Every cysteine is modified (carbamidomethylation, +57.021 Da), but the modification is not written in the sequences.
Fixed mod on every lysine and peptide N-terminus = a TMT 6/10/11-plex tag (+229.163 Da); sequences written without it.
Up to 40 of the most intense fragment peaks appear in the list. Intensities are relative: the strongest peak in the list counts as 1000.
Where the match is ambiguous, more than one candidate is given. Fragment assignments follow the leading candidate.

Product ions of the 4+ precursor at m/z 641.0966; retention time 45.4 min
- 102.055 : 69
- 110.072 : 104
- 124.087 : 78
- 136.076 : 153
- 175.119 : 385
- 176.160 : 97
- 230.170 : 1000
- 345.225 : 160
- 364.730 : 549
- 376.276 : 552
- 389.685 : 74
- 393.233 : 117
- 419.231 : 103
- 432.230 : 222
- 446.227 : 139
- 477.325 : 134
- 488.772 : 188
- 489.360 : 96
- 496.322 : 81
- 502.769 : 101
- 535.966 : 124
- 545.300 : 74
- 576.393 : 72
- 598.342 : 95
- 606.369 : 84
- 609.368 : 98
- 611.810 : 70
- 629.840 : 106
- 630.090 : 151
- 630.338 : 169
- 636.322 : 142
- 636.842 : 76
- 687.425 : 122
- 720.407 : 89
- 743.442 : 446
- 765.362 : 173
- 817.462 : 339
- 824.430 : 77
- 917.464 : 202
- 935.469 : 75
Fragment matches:
mz,ion
175.119,y1 +R
364.730,y6(2+)
393.233,b1 +Y
636.322,b3 +EN
765.362,b4 +E
935.469,b6 +VA
824.430,b12(2+)
917.464,b14(2+) +AD
598.342,y5-NH3
636.842,parent-NH3(4+)
102.055,immonium E
136.076,immonium Y
230.170,cleaved tag
First choice: YENEVALRQSVEADINGLRR
Probability: 0.90
Close rivals: none found
Modifications: only the fixed ones | Calculated mass: 2560.3561 Da | Precursor mass error: +0.5 ppm | Cleavages seen: 7 of 19 | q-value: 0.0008 | Organism: Homo sapiens | Measured neutral mass: 2560.357 Da | Stretches of unproven order: E2-N3, V5-A6, L7-E12, A13-D14, I15-R19

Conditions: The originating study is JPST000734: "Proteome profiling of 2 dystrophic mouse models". This sample is of Mus musculus origin. Conditions of this sample: strain: C57BL/6 background; material: tibialis anterior muscle; health: mixed: healthy and Duchenne muscular dystrophy models; time: 16 weeks of age; multiplexed genotypes: wild type, mdx, mdx52 (3 mice each); fraction: IEF fraction 71. Proteins were digested with trypsin. Instrument: Q Exactive; fragmentation: HCD.